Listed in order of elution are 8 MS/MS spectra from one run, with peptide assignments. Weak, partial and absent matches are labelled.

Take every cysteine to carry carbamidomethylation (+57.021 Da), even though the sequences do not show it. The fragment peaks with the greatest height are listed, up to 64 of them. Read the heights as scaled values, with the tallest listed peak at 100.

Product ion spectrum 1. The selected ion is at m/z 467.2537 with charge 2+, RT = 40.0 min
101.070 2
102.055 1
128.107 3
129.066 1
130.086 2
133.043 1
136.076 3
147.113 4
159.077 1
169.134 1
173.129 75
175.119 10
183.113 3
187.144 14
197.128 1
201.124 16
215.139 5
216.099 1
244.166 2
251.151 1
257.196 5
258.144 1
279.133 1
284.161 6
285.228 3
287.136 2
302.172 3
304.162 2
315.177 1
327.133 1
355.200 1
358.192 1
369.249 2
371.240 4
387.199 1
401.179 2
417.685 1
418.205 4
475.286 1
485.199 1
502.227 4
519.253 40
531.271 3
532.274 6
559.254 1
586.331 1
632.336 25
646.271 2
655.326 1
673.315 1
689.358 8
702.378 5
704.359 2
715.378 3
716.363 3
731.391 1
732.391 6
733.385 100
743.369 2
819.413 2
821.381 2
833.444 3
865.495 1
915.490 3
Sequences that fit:
* SITITNER 98%
Fragment ions:
immonium E: 102.055
a2+: 173.129
y1+: 175.119
b2-H2O+: 183.113
int. IT-CO: 187.144
int. IT-H2O: 197.128
b2+: 201.124
int. IT: 215.139
int. TN: 216.099
b3-H2O+: 284.161
y2-NH3+: 287.136
b3+: 302.172
y2+: 304.162
y6-H2O++: 358.192
y3-NH3+: 401.179
y3+: 418.205
y4-NH3+: 502.227
y4+: 519.253
y5+: 632.336
y6-H2O+: 715.378
y6-NH3+: 716.363
y6+: 733.385

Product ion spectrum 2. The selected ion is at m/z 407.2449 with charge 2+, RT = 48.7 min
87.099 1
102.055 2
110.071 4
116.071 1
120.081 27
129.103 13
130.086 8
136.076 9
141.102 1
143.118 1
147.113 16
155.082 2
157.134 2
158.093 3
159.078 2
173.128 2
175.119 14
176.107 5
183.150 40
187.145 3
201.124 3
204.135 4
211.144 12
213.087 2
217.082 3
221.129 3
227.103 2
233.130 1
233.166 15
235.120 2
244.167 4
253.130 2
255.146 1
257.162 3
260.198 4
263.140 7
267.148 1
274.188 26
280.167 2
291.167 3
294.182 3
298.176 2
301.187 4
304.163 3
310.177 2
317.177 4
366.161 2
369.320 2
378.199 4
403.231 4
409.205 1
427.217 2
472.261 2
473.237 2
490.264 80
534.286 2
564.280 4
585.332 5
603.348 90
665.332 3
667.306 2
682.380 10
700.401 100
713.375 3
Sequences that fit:
* IPLSEVR 98%
Fragment ions:
immonium E: 102.055
y1-NH3+: 158.093
int. LS-CO: 173.128
y1+: 175.119
a2+: 183.150
int. LS: 201.124
b2+: 211.144
int. SE: 217.082
y2-NH3+: 257.162
y2+: 274.188
int. PLS-H2O: 280.167
int. PLS: 298.176
y3+: 403.231
int. PLSE: 427.217
y4-NH3+: 473.237
y4+: 490.264
y5-H2O+: 585.332
y5+: 603.348
y6+: 700.401
Probable second peptide in the scan: FTWSSGK, 2+, precursor 406.70. Ions: y1+ 147.113, y2+ 204.135, y3+ 291.167, y4+ 378.199, y5+ 564.280, y6+ 665.332

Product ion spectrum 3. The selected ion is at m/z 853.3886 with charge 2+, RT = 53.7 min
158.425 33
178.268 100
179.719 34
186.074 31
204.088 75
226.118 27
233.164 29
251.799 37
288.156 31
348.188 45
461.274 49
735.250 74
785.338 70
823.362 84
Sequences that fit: none found

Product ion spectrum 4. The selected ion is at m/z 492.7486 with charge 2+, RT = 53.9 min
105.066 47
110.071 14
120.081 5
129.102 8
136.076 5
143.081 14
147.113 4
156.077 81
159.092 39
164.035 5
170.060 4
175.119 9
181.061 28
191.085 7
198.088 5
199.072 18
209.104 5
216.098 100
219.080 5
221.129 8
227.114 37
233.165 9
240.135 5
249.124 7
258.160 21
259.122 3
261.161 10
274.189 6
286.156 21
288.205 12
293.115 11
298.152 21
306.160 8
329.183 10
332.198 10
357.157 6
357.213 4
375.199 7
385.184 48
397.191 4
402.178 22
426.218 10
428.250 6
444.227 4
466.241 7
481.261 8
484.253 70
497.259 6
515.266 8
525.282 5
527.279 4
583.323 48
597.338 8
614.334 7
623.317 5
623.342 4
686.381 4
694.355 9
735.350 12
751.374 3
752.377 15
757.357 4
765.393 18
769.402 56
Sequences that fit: unknown

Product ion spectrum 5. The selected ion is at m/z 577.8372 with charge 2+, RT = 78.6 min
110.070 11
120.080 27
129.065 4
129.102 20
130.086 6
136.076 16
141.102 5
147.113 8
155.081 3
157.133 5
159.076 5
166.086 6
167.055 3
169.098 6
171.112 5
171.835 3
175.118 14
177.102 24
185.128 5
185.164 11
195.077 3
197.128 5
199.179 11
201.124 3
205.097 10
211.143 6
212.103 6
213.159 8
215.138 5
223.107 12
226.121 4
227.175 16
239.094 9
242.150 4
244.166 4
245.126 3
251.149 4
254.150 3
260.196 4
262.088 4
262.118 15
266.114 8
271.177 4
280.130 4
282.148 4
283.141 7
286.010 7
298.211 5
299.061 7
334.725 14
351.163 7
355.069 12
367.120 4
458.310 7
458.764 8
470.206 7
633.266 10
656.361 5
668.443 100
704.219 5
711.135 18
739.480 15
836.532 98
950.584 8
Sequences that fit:
* GFNPAPIVAIR 95%
Fragment ions:
immonium F: 120.080
int. PA-CO: 141.102
int. AI-CO: 157.133
int. PA: 169.098
int. VA: 171.112
y1+: 175.118
a2+: 177.102
int. AI: 185.128
int. IV-CO: 185.164
b2+: 205.097
int. PI: 211.143
int. NP: 212.103
int. IV: 213.159
int. FN: 262.118
y2-NH3+: 271.177
int. NPA: 283.141
y6++: 334.725
y4+: 458.310
b5-NH3+: 470.206
y6+: 668.443
y7+: 739.480
y8+: 836.532
y9+: 950.584

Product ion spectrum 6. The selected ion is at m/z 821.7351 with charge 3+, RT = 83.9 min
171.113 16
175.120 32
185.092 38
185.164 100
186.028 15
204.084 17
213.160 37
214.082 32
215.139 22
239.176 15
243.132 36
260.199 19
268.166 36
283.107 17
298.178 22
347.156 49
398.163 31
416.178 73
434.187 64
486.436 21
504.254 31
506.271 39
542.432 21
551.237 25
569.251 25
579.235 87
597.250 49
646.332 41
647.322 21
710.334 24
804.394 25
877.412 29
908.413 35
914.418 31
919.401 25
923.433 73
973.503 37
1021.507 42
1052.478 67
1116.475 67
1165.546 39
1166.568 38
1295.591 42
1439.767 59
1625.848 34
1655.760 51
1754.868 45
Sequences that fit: none found

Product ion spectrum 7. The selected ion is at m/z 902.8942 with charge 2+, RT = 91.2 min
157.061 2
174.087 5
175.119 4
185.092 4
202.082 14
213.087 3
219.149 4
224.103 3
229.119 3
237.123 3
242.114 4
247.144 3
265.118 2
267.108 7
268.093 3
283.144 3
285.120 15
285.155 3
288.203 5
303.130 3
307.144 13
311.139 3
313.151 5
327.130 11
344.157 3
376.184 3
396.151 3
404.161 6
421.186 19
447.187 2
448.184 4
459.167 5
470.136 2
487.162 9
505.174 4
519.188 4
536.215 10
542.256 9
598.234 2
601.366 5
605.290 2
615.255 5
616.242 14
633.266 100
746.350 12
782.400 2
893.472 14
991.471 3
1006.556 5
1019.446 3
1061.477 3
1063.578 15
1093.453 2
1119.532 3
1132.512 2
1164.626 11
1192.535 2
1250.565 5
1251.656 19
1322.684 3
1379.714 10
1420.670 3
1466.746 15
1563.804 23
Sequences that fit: none found
Several fragments fit a peptide of similar m/z: AAVPSGASTGIYEALELR, 2+, precursor 902.98. Ions: y1+ 175.119, y2+ 288.203, y5+ 601.366, y7+ 893.472, y8+ 1006.556, y9+ 1063.578, y10+ 1164.626, y11+ 1251.656, y13+ 1379.714, y14+ 1466.746, y15+ 1563.804

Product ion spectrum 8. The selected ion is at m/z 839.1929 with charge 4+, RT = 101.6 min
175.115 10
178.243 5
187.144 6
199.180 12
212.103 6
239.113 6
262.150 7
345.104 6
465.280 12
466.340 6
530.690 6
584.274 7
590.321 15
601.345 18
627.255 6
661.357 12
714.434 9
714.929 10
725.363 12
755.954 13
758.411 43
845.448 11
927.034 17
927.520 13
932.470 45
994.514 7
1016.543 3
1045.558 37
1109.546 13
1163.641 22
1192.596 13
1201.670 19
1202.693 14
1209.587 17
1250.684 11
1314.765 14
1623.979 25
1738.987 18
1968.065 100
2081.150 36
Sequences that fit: no peptide assigned

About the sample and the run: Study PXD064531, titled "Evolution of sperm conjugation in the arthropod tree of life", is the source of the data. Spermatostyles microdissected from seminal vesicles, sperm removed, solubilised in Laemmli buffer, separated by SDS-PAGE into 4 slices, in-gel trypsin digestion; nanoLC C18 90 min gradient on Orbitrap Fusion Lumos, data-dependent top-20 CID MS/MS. Conditions of this sample: organism: Cuerna striata; material: spermatostyles (pooled from several males); extract: SDS-PAGE gel slice, in-gel tryptic digest; fraction: gel slice 3. The digest was prepared with trypsin. Acquired on Orbitrap Fusion Lumos.